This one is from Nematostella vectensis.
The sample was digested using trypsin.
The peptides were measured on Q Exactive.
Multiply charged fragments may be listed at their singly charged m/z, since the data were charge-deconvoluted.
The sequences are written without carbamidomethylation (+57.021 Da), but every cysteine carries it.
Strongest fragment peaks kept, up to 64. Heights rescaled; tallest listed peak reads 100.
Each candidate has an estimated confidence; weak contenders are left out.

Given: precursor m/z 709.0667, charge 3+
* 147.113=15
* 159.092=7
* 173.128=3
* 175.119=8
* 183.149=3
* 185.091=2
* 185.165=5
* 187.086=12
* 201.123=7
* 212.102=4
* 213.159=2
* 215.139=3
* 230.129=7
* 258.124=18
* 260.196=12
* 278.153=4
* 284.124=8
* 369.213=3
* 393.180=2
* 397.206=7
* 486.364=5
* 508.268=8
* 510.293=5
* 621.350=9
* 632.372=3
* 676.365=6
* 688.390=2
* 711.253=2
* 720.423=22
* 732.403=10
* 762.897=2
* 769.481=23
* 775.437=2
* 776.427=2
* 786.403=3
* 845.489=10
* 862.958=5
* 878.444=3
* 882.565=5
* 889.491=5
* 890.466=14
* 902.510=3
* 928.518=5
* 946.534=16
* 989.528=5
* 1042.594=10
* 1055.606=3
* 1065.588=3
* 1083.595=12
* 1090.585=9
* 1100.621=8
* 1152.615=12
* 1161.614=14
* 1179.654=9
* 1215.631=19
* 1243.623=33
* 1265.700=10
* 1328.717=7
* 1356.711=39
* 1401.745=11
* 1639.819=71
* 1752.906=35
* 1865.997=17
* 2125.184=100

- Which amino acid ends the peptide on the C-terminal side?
  Lysine, written K.

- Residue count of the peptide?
  Number of residues: 18.

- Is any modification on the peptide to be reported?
  No, nothing to report.

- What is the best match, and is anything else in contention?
  GRLYELLTHCIPADIIIK, probability 0.99

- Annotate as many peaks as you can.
  2125.184 parent
1639.819 b14
1356.711 b11
1752.906 b15
1243.623 b10
769.481 y7
1215.631 a10
1865.997 b16
946.534 b8
147.113 y1
260.196 y2
1083.595 b9
845.489 b7
1042.594 y9
732.403 b6
1179.654 y10
284.124 internal PAD
397.206 internal IPAD
1328.717 a11
928.518 b8-18
510.293 internal PADII
882.565 y8
486.364 y4
1065.588 b9-18
215.139 internal LT
688.390 y12-18^2+
762.897 b13^2+

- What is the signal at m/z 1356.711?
  That's b11 at m/z 1356.711, in other words the first 11 residues (GRLYELLTHCI), charge 1+.

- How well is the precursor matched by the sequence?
  Calc. m/z 709.0661, error +0.8 ppm.